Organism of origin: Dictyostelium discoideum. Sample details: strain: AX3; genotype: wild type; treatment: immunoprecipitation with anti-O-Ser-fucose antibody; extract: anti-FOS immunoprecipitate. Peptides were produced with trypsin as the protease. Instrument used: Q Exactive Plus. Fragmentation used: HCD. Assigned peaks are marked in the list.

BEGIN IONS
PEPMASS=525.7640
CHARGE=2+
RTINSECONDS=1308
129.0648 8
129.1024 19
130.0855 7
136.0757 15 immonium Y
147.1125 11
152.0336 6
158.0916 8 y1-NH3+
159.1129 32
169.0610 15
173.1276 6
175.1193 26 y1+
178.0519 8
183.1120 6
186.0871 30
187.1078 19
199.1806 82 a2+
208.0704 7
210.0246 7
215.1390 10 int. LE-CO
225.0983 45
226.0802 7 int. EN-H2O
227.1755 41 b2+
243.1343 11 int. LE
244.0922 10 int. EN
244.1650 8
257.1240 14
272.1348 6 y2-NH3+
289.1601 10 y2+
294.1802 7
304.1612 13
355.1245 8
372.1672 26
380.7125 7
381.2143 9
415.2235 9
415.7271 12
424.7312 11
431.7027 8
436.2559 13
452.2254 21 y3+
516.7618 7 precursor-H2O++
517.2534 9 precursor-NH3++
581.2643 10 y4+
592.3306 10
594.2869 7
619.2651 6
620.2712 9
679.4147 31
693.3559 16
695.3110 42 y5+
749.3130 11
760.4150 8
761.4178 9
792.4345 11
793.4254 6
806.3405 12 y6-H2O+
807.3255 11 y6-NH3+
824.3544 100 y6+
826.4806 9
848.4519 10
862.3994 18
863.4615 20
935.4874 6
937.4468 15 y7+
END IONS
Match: LLENEYNR [near certain, 99%]
Modified residues: none | Formula: C45H71N13O16 | Theoretical neutral mass: 1049.5142 Da | Backbone bonds with an ion: 7 of 7 | From protein: Lamin-like protein (lmnB, Q54HI5) | Position in protein: 285-292 | Protein's organism: Dictyostelium discoideum | Observed mass: 1049.513 Da